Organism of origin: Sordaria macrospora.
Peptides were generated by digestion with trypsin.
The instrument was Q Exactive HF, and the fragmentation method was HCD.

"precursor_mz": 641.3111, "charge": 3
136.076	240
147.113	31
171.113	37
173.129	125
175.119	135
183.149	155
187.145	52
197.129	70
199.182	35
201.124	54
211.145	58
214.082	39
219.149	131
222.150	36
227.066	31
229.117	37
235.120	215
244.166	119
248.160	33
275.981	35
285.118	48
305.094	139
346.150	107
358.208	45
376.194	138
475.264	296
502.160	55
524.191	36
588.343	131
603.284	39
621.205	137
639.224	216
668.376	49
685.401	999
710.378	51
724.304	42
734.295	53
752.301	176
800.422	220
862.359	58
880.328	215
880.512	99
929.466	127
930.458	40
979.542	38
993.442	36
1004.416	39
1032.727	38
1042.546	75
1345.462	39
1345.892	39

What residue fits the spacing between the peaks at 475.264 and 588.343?
Gap 113.079: leucine or isoleucine (L/I), residue mass 113.084.

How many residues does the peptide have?
Length: 16 residues.

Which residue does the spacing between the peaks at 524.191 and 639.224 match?
The difference is 115.033, which corresponds to aspartate (D), residue mass 115.027.

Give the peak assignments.
175.119 (y1 +R); 376.194 (y3 +SN); 475.264 (y4 +V); 588.343 (y5 +I); 685.401 (y6 +P); 800.422 (y7 +D); 929.466 (y8 +E); 1042.546 (y9 +I); 235.120 (b2 +HP); 524.191 (b4 +EC[Carbamidomethyl]); 639.224 (b5 +D); 752.301 (b6 +I); 993.442 (b8 +QI); 668.376 (y6-NH3); 346.150 (b3-H2O); 621.205 (b5-H2O); 734.295 (b6-H2O); 862.359 (b7-H2O); 724.304 (a6); 183.149 (PI-CO internal); 201.124 (DI-CO internal); 211.145 (PI internal); 229.117 (DI internal); 502.160 (PEC[Carbamidomethyl]D internal)

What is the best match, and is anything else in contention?
#1 HPEC[Carbamidomethyl]DIQIEDPIVSNR, 0.99

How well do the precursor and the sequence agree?
The calculated value is m/z 641.3073, and the resulting error is +6.0 ppm.

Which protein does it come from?
Uncharacterized protein (SMACR_00634, A0A8S8ZTG5), residues 204 to 219.

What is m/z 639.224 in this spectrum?
For m/z 639.224, the assignment is b5: the first 5 residues (HPECD), charge 1+.

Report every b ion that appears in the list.
b2, b4, b5, b6 and b8.